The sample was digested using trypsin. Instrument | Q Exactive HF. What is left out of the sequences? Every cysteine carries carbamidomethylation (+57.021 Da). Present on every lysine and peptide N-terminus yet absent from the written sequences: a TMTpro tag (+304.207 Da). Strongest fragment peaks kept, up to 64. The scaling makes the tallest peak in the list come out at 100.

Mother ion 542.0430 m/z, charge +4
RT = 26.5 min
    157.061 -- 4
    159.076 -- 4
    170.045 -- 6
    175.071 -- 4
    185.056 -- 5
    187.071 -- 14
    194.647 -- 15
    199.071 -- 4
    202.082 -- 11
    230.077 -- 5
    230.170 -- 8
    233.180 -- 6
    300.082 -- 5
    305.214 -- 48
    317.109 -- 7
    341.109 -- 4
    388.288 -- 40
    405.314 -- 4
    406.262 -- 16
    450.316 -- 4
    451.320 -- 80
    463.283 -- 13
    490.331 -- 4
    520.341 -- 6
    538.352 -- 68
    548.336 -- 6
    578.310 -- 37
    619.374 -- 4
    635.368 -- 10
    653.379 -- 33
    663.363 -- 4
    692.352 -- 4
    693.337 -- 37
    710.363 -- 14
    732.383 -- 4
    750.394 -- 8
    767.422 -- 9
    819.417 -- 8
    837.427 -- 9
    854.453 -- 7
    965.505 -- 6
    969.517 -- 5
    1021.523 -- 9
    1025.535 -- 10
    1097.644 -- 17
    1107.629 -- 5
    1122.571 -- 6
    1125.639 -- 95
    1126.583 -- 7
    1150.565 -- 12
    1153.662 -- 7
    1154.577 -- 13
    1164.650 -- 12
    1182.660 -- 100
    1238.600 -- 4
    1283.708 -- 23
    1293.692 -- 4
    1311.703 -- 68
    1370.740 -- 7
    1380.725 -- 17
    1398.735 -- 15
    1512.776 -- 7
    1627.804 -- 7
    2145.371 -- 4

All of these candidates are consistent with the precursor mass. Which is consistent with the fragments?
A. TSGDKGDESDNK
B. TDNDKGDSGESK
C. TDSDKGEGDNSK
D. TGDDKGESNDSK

D
Matched fragment ions of the b and y series: 5 for A, 5 for B, 6 for C and 15 for D.

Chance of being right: 99%
Peak assignments:
m/z 159.076: int(GE-CO)
m/z 187.071: int(GE)
m/z 202.082: int(SN)
m/z 230.077: int(ND)
m/z 305.214: whole tag
m/z 317.109: int(SND)
m/z 406.262: b1
m/z 451.320: y1
m/z 463.283: b2
m/z 490.331: int(KG)
m/z 520.341: y2-H2O
m/z 538.352: y2
m/z 548.336: int(DK)
m/z 578.310: b3
m/z 619.374: int(KGE)
m/z 635.368: y3-H2O
m/z 653.379: y3
m/z 663.363: int(DDK)
m/z 693.337: b4
m/z 750.394: y4-NH3
m/z 767.422: y4
m/z 837.427: y5-NH3
m/z 854.453: y5
m/z 1097.644: a5
m/z 1107.629: b5-H2O
m/z 1125.639: b5
m/z 1164.650: b6-H2O
m/z 1182.660: b6
m/z 1283.708: a7
m/z 1293.692: b7-H2O
m/z 1311.703: b7
m/z 1370.740: a8
m/z 1380.725: b8-H2O
m/z 1398.735: b8
m/z 1512.776: b9
m/z 1627.804: b10